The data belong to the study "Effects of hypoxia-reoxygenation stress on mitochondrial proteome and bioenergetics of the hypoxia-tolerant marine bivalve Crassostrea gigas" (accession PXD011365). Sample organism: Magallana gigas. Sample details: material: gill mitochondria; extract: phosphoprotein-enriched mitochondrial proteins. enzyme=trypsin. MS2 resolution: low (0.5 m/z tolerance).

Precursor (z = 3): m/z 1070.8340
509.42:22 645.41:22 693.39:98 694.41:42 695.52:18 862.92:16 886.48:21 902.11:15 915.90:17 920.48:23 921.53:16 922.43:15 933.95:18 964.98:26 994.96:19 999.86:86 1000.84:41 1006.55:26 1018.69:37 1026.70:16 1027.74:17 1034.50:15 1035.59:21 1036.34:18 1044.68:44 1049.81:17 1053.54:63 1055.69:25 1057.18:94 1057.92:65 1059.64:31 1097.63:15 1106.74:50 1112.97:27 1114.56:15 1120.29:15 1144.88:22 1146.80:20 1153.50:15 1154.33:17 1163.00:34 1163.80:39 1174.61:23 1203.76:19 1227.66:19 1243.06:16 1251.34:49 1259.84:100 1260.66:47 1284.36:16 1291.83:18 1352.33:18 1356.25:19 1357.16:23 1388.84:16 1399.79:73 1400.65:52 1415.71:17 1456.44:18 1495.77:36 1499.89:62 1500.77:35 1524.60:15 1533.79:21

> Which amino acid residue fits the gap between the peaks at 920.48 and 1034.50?
Peak-to-peak difference 114.02; matches asparagine (N), residue mass 114.04.

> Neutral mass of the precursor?
3209.480 Da, obtained as 3 × (m/z − 1.00728).

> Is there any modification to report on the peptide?
Yes. Modification list: carbamidomethylation on C12 and carbamidomethylation on C19.

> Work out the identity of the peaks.
m/z 509.42: y4
m/z 693.39: y6
m/z 694.41: y6 M+1
m/z 886.48: b8
m/z 915.90: b16^2+
m/z 920.48: y9
m/z 921.53: y9 M+1
m/z 1034.50: y10
m/z 1057.18: y19^2+
m/z 1106.74: y20^2+
m/z 1163.00: y21^2+
m/z 1174.61: b21^2+
m/z 1227.66: y22^2+
m/z 1259.84: b23^2+
m/z 1291.83: y23^2+
m/z 1356.25: y24^2+
m/z 1399.79: y25^2+
m/z 1415.71: b26^2+
m/z 1456.44: y26^2+
m/z 1495.77: y14
m/z 1499.89: y27^2+

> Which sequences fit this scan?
{"LVSLSEQELVDC[Carbamidomethyl]DKVDEGC[Carbamidomethyl]NGGLPSQAYK": "99%"}